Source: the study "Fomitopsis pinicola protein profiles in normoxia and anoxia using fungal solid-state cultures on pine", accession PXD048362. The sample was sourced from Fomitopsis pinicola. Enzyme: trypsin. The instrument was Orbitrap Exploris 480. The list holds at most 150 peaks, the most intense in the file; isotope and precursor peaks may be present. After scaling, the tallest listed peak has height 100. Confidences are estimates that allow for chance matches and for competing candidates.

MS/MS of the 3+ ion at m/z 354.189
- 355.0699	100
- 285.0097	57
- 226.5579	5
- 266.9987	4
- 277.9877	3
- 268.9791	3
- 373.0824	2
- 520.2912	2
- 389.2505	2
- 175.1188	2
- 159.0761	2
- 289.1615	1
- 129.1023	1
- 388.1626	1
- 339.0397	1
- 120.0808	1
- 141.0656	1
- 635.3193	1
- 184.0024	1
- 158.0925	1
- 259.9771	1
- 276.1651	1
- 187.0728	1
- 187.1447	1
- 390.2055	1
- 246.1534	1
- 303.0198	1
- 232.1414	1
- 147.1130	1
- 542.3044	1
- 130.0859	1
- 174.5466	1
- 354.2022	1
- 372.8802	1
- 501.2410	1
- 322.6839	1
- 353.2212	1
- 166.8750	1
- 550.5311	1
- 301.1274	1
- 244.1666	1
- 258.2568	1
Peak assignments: {"175.12": "y1+", "232.14": "y2+", "289.16": "y3+", "390.21": "y4+", "388.16": "b3+", "501.24": "b4+", "158.09": "y1-NH3+", "542.30": "y6-H2O+"}
Sequence: SYHLVATGGR (90%)
Molecular formula: C46H73N15O14
Calculated monoisotopic mass: 1059.5461 Da
Explained intensity: 4%
Bond coverage: 6 of 9
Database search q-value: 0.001